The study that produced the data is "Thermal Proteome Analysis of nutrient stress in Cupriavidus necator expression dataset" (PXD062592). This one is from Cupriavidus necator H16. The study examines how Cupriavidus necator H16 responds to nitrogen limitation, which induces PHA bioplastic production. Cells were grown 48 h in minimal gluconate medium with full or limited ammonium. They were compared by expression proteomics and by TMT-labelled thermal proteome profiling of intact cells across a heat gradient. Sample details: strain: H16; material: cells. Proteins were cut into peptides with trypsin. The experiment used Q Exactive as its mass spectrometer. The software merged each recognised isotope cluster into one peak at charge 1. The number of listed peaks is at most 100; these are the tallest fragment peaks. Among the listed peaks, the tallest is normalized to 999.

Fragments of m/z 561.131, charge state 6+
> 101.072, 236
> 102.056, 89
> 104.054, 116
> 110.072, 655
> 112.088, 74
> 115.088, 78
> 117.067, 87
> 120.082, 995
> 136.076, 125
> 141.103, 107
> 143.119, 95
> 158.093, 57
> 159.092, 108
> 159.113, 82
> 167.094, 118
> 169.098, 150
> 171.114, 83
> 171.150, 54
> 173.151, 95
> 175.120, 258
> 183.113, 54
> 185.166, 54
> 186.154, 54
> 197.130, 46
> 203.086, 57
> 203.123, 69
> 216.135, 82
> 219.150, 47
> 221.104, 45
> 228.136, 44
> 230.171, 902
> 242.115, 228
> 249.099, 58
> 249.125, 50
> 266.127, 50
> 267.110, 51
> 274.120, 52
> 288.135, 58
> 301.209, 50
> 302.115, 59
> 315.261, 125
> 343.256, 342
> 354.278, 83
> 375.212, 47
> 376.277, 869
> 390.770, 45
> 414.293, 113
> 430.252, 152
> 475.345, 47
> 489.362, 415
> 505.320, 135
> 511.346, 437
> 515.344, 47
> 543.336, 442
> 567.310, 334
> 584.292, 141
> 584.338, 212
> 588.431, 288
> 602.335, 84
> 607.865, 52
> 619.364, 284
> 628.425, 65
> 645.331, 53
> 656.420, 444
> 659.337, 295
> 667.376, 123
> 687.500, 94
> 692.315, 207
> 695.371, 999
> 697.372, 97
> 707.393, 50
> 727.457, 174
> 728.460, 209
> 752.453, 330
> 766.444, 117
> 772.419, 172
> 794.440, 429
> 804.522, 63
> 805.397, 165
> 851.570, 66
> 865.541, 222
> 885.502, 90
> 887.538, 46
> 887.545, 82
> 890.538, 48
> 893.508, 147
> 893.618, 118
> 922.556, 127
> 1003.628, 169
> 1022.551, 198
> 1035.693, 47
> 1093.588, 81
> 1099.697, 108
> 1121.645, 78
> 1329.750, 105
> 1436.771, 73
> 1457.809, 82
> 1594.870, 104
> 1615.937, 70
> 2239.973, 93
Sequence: [+229.1629]-AEHQVVEAPAMVFEHQDDVLHAFK[+229.1629]R (prob. 99%)
PTMs: a TMT 6/10/11-plex tag on the N-terminus and a TMT 6/10/11-plex tag on K24
Molecular formula: C145[13C]8H235N39[15N]2O42S
Calculated mass: 3360.7443 Da
Matched intensity: 39%
Cleavages seen: 15 of 24
Taxon: Cupriavidus necator
Measured neutral mass: 3360.742 Da
Stretches of unproven order: P9-E14, V19-L20, H21-K24
Peaks accounted for: 101.07 is immonium Q | 102.06 is immonium E | 104.05 is immonium M | 110.07 is immonium H | 112.09 is immonium R-NH3 | 120.08 is immonium F | 158.09 is y1-NH3 | 175.12 is y1 | 230.17 is cleaved tag | 301.21 is b1 | 430.25 is b2 | 567.31 is b3 | 607.87 is y8++ | 667.38 is a4 | 695.37 is b4 | 766.44 is a5 | 794.44 is b5 | 887.54 is y5 | 893.51 is b6 | 1022.55 is b7 | 1093.59 is b8 | 1099.70 is y7 | 1329.75 is y9 | 1457.81 is y10 | 1594.87 is y11